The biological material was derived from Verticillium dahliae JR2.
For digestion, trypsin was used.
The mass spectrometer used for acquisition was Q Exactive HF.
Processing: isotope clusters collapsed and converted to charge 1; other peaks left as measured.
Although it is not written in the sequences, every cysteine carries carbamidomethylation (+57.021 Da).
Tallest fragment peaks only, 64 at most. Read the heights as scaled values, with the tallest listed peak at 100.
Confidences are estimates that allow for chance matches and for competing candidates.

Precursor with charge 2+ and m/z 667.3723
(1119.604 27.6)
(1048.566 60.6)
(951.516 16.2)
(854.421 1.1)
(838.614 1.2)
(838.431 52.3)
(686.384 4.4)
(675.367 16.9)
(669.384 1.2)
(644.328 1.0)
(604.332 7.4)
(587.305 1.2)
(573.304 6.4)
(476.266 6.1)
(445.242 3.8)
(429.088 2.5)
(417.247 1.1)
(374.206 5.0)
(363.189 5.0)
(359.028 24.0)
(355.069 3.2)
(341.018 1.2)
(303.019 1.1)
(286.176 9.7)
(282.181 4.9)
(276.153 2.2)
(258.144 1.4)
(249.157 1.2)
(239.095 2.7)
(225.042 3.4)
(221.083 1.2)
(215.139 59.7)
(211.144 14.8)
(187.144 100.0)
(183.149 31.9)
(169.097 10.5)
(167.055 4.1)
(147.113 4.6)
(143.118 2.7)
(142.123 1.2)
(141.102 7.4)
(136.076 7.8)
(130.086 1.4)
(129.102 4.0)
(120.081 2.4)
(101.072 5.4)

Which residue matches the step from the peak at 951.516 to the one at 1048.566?
Gap 97.050: proline (P), residue mass 97.053.

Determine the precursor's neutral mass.
1332.730 Da; that is (m/z − 1.00728) times 2.

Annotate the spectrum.
101.07 imm(Q), 129.10 y1-H2O, 130.09 y1-NH3, 136.08 imm(Y), 141.10 int(AP-CO), 147.11 y1, 169.10 int(AP), 183.15 int(PI-CO), 187.14 a2, 211.14 int(PI), 215.14 b2, 258.14 y2-H2O, 276.15 y2, 282.18 int(IAP), 286.18 b3, 363.19 y3, 374.21 int(PIY), 445.24 int(APIY), 476.27 y4, 573.30 int(PIYAQ), 587.31 y5-NH3, 604.33 y5, 675.37 y6, 686.38 int(PIYAQL), 838.43 y7, 951.52 y8, 1048.57 y9, 1119.60 y10

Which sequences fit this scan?
  TIAPIYAQLSEK (near certain, 99%)

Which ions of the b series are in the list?
b2 and b3.

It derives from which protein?
Thioredoxin domain-containing protein (BJF96_g6890, A0A2J8CVA9), residues 49 to 60.